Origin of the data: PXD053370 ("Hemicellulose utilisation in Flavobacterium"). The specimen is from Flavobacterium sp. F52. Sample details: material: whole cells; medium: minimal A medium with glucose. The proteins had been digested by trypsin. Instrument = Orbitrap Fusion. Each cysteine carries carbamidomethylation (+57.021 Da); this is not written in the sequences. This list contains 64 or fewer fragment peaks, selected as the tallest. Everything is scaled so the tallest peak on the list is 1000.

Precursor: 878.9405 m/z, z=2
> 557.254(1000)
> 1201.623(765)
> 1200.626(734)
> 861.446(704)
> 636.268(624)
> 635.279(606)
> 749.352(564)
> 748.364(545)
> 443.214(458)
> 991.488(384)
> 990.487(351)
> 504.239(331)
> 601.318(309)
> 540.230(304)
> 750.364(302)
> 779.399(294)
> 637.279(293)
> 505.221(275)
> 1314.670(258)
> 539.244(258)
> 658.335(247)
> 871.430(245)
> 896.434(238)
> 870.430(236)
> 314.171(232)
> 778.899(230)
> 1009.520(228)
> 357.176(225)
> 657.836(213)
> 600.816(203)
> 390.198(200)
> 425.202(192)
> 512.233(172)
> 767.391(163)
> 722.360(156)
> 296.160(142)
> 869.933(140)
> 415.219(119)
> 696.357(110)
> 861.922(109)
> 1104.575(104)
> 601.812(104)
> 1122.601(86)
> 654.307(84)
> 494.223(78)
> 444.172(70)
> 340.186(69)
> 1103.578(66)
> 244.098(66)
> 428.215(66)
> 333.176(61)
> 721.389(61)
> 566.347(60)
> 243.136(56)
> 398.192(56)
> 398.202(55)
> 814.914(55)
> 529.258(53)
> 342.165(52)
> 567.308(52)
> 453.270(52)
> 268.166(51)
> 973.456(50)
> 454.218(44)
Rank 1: EALENPLELLMNGDAK (99%)
PTMs: none; Calculated monoisotopic mass: 1755.8713 Da; Error: -2.8 ppm; Explained intensity: 77%
Annotation:
b3-H2O 296.160
b3 314.171
y3 333.176
internal PLE 340.186
internal LEN 357.176
y4 390.198
a4 415.219
b4-H2O 425.202
internal ALEN 428.215
b4 443.214
internal PLEL 453.270
y5 504.239
a5 529.258
b5-H2O 539.244
b5-NH3 540.230
b5 557.254
y11²⁺ 600.816
y6 635.279
b6-NH3 637.279
b6 654.307
y12²⁺ 657.836
y12²⁺ iso1 658.335
y13²⁺ 722.360
y7 748.364
b7-NH3 750.364
b7 767.391
y14²⁺ 778.899
y14²⁺ iso1 779.399
y8 861.446
precursor-H2O²⁺ 869.933
precursor-NH3²⁺ 870.430
b8 896.434
y9-NH3 973.456
y9 990.487
y9 iso1 991.488
b9 1009.520
y10 1103.578
b10 1122.601
y11 1200.626
y11 iso1 1201.623
y12 1314.670